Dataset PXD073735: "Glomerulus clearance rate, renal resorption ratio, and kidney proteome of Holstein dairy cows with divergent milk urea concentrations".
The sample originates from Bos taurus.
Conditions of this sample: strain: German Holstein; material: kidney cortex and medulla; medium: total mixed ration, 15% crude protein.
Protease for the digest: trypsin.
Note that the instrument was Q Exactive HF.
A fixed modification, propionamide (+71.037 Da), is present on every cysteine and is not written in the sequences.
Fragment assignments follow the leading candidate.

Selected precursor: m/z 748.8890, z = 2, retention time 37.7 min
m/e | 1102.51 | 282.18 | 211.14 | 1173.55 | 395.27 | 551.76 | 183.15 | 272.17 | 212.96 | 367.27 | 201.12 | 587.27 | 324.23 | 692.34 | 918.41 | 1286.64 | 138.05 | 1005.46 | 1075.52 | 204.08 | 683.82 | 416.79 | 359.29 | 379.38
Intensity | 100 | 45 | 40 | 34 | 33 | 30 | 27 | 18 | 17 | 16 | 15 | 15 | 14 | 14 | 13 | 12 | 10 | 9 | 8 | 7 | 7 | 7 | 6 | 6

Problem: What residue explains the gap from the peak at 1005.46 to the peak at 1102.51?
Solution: gap=97.05; residue=proline (P); residue mass=97.05

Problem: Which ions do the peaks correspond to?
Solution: 272.17 (y2 +PR), 918.41 (y9), 1005.46 (y10 +S), 1102.51 (y11 +P), 551.76 (y11++), 1173.55 (y12 +A), 587.27 (y12++), 1286.64 (y13 +I), 692.34 (y14++ +P), 211.14 (b2 +LP), 324.23 (b3 +I), 395.27 (b4 +A), 683.82 (y14-NH3++), 183.15 (a2), 367.27 (a4), 282.18 (int(PIA))

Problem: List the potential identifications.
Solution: LPIAPSSSQGGTEPR [0.99]